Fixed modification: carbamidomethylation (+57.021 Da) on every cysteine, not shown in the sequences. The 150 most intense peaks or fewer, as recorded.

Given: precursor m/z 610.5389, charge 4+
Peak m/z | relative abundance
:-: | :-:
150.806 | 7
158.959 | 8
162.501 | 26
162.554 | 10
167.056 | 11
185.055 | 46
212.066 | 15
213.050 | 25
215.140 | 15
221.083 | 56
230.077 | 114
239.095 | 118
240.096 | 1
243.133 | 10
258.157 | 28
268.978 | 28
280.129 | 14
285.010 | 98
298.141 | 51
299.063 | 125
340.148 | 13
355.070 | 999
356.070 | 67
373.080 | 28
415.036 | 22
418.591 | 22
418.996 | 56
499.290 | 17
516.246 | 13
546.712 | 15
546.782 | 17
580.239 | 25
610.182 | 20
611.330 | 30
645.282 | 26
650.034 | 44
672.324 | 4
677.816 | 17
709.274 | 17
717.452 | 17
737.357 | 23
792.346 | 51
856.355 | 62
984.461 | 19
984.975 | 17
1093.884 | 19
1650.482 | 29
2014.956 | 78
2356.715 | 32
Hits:
1. DNIEEDLQKLQEKFEEEM[Oxidation]R (0.90)
Modified residues: oxidation on M18; Explained intensity: 16%; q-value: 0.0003; Observed mass: 2438.126 Da; Residues the ladder does not order: D1-N2, I3-K9, L10-E12, E16-R19
Matched peaks:
b2	230.077
y6	856.355
y6-CH4SO	792.346
y2-CH4SO	258.157
y5-CH4SO	645.282
y4	580.239
b2-NH3	213.050
y17^3	737.357
y7	984.461
y5	709.274
y10^2	677.816
b2-H2O	212.066

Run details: Source species: Carassius carassius. Experimental condition: material: brain; extract: phosphopeptides (TiO2 enrichment). Digested with trypsin. Source instrument: Q Exactive.